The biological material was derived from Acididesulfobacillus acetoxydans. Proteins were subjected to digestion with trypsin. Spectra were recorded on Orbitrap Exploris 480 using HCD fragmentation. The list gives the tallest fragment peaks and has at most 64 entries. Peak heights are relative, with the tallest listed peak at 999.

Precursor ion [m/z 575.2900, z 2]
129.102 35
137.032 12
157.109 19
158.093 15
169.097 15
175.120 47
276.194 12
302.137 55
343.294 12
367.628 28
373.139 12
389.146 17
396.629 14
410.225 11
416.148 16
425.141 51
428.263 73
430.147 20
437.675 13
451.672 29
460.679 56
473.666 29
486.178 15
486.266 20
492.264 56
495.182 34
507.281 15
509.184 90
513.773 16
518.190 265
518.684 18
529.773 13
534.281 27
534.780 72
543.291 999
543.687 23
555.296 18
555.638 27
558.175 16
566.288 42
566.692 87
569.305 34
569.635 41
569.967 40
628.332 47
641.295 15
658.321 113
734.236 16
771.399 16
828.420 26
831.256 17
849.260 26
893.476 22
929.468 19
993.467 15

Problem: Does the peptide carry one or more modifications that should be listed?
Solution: The answer is yes: oxidation on M9.

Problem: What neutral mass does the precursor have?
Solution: 1148.565 Da, i.e. (m/z − 1.00728) × 2.

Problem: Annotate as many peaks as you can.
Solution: 175.120 [y1 +R], 492.264 [y4 +LGM(+15.99)], 993.467 [y9], 486.266 [b4], 543.291 [b5 +G], 658.321 [b6 +D], 771.399 [b7 +L], 828.420 [b8 +G], 157.109 [y1-H2O], 158.093 [y1-NH3], 428.263 [y4-CH4SO], 929.468 [y9-CH4SO], 641.295 [b6-NH3], 566.288 [precursor-H2O++]

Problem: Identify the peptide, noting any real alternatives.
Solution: RTVEGDLGM(+15.99)R
ID confidence: 99%
Alternatives: none close

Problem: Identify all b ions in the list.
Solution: b4, b5, b6, b7 and b8.

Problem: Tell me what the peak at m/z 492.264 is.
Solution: m/z 492.264 = y4; the last 4 residues (LGMR), charge 1+.